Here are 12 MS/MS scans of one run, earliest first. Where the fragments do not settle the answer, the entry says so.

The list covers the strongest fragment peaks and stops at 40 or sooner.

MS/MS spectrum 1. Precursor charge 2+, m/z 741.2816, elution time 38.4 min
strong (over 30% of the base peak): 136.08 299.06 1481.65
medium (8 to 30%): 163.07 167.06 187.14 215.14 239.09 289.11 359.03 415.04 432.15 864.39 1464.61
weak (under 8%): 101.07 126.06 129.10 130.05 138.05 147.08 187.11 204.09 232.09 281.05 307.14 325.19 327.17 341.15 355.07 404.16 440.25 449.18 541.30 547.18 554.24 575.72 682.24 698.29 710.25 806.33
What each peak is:
163.07 y2 +GS
698.29 y8
232.09 y3-H2O
289.11 y4-H2O
432.15 b5-H2O
547.18 b6-NH3
710.25 b7-NH3
136.08 imm Y
ID: GGGYDNYGGGNYGSGS
Match confidence: 0.60
Not ruled out: another sequence or form, 0.40

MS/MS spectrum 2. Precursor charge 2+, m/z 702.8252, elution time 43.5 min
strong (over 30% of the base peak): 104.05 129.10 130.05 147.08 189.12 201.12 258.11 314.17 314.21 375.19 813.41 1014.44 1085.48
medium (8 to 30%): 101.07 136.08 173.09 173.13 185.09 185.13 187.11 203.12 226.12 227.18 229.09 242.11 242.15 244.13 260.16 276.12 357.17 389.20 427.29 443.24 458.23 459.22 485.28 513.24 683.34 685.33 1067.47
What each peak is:
189.12 y2 +VA
242.15 b3 +AAV
1014.44 b12
1085.48 b13 +A
1067.47 b13-H2O
258.11 int AGE
104.05 imm M
ID: AAVGGSAGEQEGAMVA
Match confidence: 0.90
Elemental formula: C56H93N17O23S
Bonds covered: 4 of 15

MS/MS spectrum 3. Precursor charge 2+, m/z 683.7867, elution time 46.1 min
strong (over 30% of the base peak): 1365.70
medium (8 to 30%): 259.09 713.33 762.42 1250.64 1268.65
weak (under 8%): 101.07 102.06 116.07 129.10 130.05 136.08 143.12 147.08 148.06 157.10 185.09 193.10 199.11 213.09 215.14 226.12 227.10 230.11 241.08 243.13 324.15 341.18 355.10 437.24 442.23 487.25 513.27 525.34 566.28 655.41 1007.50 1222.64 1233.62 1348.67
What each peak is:
148.06 y1 +E
713.33 y6
130.05 y1-H2O
259.09 y2-H2O
193.10 a2
102.06 imm E
136.08 imm Y
ID: GYGDSSSPPEIEE
Match confidence: 0.60
Not ruled out: another sequence or form, 0.40

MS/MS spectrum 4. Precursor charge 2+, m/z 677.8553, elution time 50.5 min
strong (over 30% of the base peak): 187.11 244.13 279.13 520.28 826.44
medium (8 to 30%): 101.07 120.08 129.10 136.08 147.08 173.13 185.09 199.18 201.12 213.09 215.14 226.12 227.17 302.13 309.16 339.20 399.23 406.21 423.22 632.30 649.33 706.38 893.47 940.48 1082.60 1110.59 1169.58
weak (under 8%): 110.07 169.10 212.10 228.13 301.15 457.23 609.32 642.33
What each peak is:
302.13 y3 +DPA
609.32 y6 +PPI
706.38 y7 +P
187.11 b2 +VS
244.13 b3 +G
649.33 b7
940.48 b10 +PPP
169.10 b2-H2O
226.12 b3-H2O
632.30 b7-NH3
309.16 int PPN
406.21 int PPPN
423.22 int PPID
520.28 int PPPID
ID: VSGPPPNPPPIDPA
Match confidence: 0.90
Elemental formula: C62H95N15O19
Bonds covered: 6 of 13

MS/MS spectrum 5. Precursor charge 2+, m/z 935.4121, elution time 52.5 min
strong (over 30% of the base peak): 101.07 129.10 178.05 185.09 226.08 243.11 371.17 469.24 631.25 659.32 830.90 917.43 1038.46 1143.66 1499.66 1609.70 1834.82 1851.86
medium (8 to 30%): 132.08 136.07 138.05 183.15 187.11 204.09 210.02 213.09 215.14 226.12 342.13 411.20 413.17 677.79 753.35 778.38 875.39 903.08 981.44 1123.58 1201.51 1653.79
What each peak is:
753.35 y8
981.44 y10 +PM
1038.46 y11 +G
1499.66 y15
243.11 b2 +NQ
371.17 b3 +Q
1609.70 y16-H2O
226.08 b2-NH3
136.07 imm Y
ID: NQQPSNYGPMKSGNFGGS
Match confidence: 0.90
Elemental formula: C78H116N24O28S
Bonds covered: 5 of 17

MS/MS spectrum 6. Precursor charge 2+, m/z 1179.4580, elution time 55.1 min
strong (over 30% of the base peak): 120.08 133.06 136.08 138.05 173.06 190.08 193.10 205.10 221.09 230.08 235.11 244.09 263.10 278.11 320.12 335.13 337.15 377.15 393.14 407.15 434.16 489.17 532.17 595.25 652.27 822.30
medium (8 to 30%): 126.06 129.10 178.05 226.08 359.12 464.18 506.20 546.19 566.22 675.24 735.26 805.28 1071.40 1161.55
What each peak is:
133.06 y1 +N
190.08 y2 +G
337.15 y3 +F
566.22 y5 +ND
221.09 b2 +GY
335.13 b3 +N
464.18 b4 +E
173.06 y2-NH3
320.12 y3-NH3
434.16 y4-H2O
675.24 b7-NH3
822.30 b8-NH3
193.10 a2
205.10 int FG
226.08 int NE-H2O
230.08 int ND
235.11 int DF-CO
244.09 int NE
263.10 int DF
278.11 int YN
377.15 int NDF
393.14 int YND
407.15 int YNE
120.08 imm F
136.08 imm Y
ID: GYNEGGNFGGGNYGGGGNYNDFGN
Match confidence: 0.90
Elemental formula: C100H128N30O38
Bonds covered: 7 of 23

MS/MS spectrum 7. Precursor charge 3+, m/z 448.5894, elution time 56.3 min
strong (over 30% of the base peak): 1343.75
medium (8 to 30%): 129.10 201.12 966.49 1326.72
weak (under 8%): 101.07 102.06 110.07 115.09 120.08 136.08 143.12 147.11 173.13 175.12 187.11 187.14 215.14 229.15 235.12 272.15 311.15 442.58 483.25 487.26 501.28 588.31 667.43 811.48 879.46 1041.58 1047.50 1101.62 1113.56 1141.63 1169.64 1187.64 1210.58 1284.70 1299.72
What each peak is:
175.12 y1 +R
487.26 y4 +PSQ
588.31 y5 +T
1187.64 y11
501.28 b5
1041.58 b10
1169.64 b11 +Q
442.58 precursor-H2O^3+
1343.75 precursor
101.07 imm Q
ID: RSLGSVRTPSQR
Match confidence: 0.90
Elemental formula: C54H98N22O18
Bonds covered: 6 of 11

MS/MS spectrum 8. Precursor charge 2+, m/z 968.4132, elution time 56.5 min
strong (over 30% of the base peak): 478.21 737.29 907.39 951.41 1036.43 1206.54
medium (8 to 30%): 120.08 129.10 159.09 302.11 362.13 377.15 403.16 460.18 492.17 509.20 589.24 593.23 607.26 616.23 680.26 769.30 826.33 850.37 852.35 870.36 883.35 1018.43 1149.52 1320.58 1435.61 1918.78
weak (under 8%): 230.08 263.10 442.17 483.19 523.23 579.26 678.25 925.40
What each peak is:
478.21 y4
593.23 y5 +D
680.26 y6 +S
737.29 y7 +G
850.37 y8 +L
907.39 y9 +G
1036.43 y10 +E
1149.52 y11 +L
1206.54 y12 +G
1320.58 y13 +N
1435.61 y14 +D
616.23 b8
1018.43 y10-H2O
483.19 b7-H2O
883.35 b11-NH3
230.08 int DN
ID: GGGGSGQDNGLEGLGSDGRDM
Match confidence: 0.99
Elemental formula: C73H118N26O34S
Bonds covered: 11 of 20

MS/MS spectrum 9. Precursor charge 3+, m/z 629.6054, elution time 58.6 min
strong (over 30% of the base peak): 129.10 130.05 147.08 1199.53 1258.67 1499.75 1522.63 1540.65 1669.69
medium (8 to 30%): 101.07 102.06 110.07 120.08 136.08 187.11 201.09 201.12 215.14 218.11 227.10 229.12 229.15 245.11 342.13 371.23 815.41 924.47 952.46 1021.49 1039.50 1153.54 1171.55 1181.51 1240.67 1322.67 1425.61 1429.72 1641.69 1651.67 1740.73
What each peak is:
147.08 y1 +Q
218.11 y2 +A
815.41 b6
952.46 b7 +H
1039.50 b8 +S
1199.53 b9 +C(+57.02)
1425.61 b11 +PE
1540.65 b12 +D
1669.69 b13 +E
1740.73 b14 +A
130.05 y1-NH3
201.09 y2-NH3
1021.49 b8-H2O
1181.51 b9-H2O
1522.63 b12-H2O
1651.67 b13-H2O
102.06 a1
924.47 a7
1641.69 a13
215.14 int LT
227.10 int PE
342.13 int PED
101.07 imm Q
110.07 imm H
ID: EERLTWHSC(+57.02)PEDEAQ
Match confidence: 0.99
Elemental formula: C78H115N23O30S
Bonds covered: 8 of 14

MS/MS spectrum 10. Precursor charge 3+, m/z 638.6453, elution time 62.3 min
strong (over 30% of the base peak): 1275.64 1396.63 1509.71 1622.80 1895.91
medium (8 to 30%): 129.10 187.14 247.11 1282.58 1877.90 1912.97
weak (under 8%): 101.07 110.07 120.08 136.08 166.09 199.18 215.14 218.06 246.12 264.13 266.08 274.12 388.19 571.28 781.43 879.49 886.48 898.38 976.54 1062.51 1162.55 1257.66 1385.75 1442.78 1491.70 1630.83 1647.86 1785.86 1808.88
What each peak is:
266.08 y2 +C(+57.02)S
1282.58 y12
1396.63 y13 +N
1509.71 y14 +I
1622.80 y15 +L
1785.86 y16 +Y
1808.88 b16
1491.70 y14-H2O
274.12 b2-H2O
388.19 b3-NH3
1257.66 b11-H2O
1385.75 b12-H2O
1442.78 b13-H2O
1630.83 b15-H2O
101.07 a1
264.13 a2
218.06 int GC(+57.02)
136.08 imm Y
ID: QYLINARLSSEKGMGC(+57.02)S
Match confidence: 0.99
Elemental formula: C79H132N24O27S2
Bonds covered: 7 of 16

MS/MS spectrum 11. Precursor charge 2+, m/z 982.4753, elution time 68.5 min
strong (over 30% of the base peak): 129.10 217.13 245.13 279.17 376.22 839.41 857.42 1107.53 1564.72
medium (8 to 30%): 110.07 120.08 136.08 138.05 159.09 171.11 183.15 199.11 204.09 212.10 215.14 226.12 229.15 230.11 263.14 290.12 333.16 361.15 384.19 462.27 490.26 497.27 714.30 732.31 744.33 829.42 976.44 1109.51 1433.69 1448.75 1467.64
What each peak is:
279.17 y2 +FL
376.22 y3 +P
490.26 y4 +N
1107.53 y11
290.12 b3 +MTG
361.15 b4 +A
744.33 b8
857.42 b9 +L
839.41 b9-H2O
333.16 a4
212.10 int TGA-H2O
226.12 int GAP
230.11 int TGA
384.19 int PTGQ
497.27 int PTGQL
120.08 imm F
ID: MTGAPTGQLPTGSSSTNPFL
Match confidence: 0.90
Elemental formula: C84H134N22O30S
Bonds covered: 7 of 19

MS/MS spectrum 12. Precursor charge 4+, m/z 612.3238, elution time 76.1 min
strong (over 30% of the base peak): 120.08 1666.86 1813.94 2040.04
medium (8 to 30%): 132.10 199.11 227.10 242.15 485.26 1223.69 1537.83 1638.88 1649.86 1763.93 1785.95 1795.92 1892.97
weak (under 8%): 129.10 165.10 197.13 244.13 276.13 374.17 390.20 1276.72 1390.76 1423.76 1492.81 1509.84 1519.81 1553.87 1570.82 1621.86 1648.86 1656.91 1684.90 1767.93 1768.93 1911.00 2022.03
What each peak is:
132.10 y1 +L
244.13 b3 +SGV
1276.72 b12
1390.76 b13 +N
1537.83 b14 +F
1666.86 b15 +E
1813.94 b16 +F
1911.00 b17 +P
2040.04 b18 +E
242.15 y2-H2O
390.20 y3-NH3
1648.86 b15-H2O
1649.86 b15-NH3
1795.92 b16-H2O
1892.97 b17-H2O
2022.03 b18-H2O
1509.84 a14
1638.88 a15
1785.95 a16
199.11 int PE-CO
227.10 int PE
276.13 int FQ
374.17 int EFP
120.08 imm F
ID: SGVYKKLTGKDVNFEFPEFQL
Match confidence: 0.90
Elemental formula: C115H172N26O33
Bonds covered: 9 of 20

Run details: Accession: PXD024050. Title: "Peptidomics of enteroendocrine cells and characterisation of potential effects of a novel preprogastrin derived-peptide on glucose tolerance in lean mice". The sample material stems from Mus musculus. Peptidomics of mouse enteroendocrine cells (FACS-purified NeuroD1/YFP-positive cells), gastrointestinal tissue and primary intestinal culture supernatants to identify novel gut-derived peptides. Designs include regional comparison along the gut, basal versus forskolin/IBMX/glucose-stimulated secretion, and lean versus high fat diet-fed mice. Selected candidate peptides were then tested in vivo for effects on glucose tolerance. Digestion enzyme: none used. Tandem mass spectra were obtained on Q Exactive.